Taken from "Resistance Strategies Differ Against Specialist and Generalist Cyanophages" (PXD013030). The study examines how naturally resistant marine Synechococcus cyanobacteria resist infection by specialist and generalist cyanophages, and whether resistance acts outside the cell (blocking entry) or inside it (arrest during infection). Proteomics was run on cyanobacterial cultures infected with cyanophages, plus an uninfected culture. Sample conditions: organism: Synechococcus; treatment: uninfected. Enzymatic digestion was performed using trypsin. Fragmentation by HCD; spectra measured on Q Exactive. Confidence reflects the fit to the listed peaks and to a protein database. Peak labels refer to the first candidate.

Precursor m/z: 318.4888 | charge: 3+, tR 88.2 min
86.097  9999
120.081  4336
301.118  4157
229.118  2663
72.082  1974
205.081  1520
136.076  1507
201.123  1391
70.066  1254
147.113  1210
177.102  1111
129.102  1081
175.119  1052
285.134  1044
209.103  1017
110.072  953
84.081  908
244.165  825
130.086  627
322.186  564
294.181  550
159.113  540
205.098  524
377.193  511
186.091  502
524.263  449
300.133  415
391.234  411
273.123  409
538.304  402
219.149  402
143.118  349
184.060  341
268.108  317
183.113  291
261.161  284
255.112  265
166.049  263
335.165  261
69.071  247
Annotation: 147.113 (y1 +K), 294.181 (y2 +F), 335.165 (y5^2 +PDY), 285.134 (b2 +FH), 129.102 (y1-18), 130.086 (y1-17), 70.066 (immonium P), 84.081 (immonium K-17), 110.072 (immonium H), 120.081 (immonium F), 136.076 (immonium Y)
Proposed peptide: FHPDYFK, 0.95
Modified residues: none
Precursor error: +0.3 ppm
Share of listed intensity explained: 29%
Bond coverage: 3 of 6
Stretches of unproven order: F1-H2, P3-Y5